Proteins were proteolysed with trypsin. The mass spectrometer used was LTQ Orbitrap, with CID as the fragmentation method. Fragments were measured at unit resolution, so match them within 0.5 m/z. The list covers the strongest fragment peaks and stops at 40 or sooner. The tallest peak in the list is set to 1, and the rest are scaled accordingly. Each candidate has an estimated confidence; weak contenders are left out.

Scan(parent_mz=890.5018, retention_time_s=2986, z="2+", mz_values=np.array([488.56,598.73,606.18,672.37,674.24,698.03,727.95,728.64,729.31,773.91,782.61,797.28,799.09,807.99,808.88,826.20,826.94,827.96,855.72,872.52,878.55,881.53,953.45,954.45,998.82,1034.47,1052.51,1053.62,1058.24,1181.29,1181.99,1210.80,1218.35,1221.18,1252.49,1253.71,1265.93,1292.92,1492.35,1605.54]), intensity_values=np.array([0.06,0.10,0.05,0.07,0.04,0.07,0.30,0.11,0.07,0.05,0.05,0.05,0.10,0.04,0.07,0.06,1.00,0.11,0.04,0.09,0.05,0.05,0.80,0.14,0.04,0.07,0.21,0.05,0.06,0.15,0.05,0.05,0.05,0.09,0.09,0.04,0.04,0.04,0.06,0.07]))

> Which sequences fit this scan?
VVEAEAEVPLALAEALR - 0.99

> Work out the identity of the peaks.
b8 = 826.94 | y9 = 953.45 | b7 = 727.95 | y10 = 1052.51 | y11 = 1181.29 | y9 isotope = 954.45 | b8 isotope = 827.96 | a8 = 799.09 | y12 = 1252.49 | b12 = 1221.18 | y10-H2O = 1034.47 | y6 = 672.37 | b16 = 1605.54 | b15 = 1492.35 | y10 isotope = 1053.62